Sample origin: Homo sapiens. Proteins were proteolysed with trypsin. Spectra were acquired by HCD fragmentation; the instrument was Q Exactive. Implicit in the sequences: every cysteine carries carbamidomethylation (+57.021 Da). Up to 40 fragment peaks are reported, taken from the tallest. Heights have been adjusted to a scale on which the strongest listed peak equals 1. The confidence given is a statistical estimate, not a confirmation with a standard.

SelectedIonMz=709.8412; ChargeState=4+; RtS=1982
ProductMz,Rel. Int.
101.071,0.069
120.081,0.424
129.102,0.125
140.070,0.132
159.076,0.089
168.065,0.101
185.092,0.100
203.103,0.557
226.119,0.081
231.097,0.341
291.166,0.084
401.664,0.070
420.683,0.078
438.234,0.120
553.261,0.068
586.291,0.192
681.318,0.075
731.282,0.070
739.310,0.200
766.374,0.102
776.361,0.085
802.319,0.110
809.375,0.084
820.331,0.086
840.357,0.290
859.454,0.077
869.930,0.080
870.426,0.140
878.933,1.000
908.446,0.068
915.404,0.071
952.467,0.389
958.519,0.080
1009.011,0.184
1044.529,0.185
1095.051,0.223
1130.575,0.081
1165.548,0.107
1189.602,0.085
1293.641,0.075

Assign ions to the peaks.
{"291.166": "y3", "438.234": "y4", "553.261": "y5", "681.318": "y6", "809.375": "y7", "908.446": "y8", "1165.548": "y10", "1293.641": "y11", "766.374": "y13++", "878.933": "y15++", "586.291": "y15+++", "952.467": "y16++", "1009.011": "y17++", "1044.529": "y18++", "1095.051": "y19++", "1130.575": "y20++", "231.097": "b2", "820.331": "b9", "129.102": "y1-H2O", "869.930": "y15-H2O++", "870.426": "y15-NH3++", "731.282": "b8-H2O", "802.319": "b9-H2O", "915.404": "b10-H2O", "203.103": "a2", "159.076": "int(SA)", "226.119": "int(PQ)", "101.071": "imm. Q", "120.081": "imm. F"}

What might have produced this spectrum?
1. TEGDSSATALFPQTHKEQVQQDFSGK	near certain, 99%

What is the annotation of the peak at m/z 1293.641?
The peak at m/z 1293.641 is the ion y11, which here means the last 11 residues (KEQVQQDFSGK), charge 1+.

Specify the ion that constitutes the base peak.
The m/z 878.933 peak is y15++, meaning the last 15 residues (PQTHKEQVQQDFSGK), charge 2+.